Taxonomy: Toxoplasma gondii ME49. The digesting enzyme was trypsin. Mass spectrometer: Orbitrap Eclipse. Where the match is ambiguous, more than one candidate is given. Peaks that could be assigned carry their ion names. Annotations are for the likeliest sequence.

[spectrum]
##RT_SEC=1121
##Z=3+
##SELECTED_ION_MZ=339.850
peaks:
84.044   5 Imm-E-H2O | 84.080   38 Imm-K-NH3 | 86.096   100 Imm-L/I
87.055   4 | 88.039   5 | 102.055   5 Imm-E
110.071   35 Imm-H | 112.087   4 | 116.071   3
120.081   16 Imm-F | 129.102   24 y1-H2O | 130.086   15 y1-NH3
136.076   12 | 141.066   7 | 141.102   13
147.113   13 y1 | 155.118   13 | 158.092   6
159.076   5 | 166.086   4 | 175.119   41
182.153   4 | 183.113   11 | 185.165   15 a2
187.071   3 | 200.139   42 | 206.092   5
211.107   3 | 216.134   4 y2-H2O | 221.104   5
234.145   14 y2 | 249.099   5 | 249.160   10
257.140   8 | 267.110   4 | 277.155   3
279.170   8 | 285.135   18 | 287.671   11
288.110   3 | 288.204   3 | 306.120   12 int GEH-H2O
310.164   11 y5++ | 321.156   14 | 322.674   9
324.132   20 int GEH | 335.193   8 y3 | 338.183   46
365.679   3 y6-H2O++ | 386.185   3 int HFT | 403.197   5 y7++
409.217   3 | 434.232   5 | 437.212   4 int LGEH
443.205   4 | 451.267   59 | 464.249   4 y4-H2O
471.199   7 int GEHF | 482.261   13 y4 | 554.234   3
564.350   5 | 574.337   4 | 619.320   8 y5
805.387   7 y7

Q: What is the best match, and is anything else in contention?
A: VLGEHFTSK, probability 0.99

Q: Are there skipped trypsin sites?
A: No missed cleavages.

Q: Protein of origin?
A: Elongation factor 2 family protein (TGME49_286080, S8GGS4), residues 752 to 760.